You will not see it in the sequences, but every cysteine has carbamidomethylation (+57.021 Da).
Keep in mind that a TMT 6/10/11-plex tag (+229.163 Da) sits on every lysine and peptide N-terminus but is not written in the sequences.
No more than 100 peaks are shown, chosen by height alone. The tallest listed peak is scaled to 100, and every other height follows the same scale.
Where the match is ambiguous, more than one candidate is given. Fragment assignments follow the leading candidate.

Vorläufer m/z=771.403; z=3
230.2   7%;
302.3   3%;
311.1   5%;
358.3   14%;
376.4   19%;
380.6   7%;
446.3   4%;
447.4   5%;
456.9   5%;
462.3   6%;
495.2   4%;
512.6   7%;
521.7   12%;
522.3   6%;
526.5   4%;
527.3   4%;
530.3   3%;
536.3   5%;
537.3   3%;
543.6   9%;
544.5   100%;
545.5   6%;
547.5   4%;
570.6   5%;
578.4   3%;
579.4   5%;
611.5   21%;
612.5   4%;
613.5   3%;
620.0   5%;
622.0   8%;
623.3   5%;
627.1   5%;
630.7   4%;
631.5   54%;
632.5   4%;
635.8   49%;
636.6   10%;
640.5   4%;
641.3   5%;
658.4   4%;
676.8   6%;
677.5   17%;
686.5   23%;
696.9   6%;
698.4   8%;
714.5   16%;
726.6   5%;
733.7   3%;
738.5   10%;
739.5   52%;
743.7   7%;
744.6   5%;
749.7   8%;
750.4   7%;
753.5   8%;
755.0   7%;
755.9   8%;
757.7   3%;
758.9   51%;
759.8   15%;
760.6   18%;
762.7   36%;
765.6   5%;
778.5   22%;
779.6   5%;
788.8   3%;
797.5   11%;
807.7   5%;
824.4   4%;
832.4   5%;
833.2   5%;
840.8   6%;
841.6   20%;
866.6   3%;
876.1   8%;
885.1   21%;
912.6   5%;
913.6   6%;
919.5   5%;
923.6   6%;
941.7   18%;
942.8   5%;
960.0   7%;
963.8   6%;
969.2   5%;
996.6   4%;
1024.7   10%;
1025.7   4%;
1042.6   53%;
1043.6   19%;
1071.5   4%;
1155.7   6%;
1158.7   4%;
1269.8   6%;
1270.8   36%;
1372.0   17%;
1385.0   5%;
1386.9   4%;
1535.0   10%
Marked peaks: 358.3 (b2); 376.4 (y1); 447.4 (y2); 544.5 (y3); 545.5 (y3 iso1); 578.4 (y8++); 579.4 (b10++); 611.5 (b5); 612.5 (b5 iso1); 631.5 (y4); 632.5 (y4 iso1); 635.8 (b11++ or y9++); 677.5 (b12-H2O++); 686.5 (b12++); 698.4 (b6); 760.6 (y5-H2O); 778.5 (y5); 797.5 (b7); 841.6 (b14++); 876.1 (b15-H2O++); 885.1 (b15++); 912.6 (b8); 923.6 (y6-H2O); 941.7 (y6); 942.8 (y6 iso1); 1024.7 (y7-H2O); 1042.6 (y7); 1155.7 (y8); 1269.8 (y9); 1270.8 (b11); 1372.0 (b12); 1535.0 (b13)
Peptide call: GAPGVSVDMNITYM(ox)SPAK (0.99)
Chemical formula: C95[13C]8H168N22[15N]2O31S2
Backbone bonds with an ion: 14 of 17
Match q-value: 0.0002
Protein match: Acyl-coenzyme A thioesterase 13 (Acot13, Q9CQR4)
Position in protein: 78-95
Residues whose order the peaks leave open: G1-A2, P3-V5

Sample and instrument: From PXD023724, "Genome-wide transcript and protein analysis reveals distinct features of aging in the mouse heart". Source species: Mus musculus. Recorded for this sample: strain: Diversity Outbred; material: heart; mixed in run: 10 mice of ages 6, 12 and 18 months, both sexes. The enzyme used for digestion was trypsin. Instrument: Orbitrap Fusion; fragmentation: CID. Fragment tolerance: 0.5 m/z.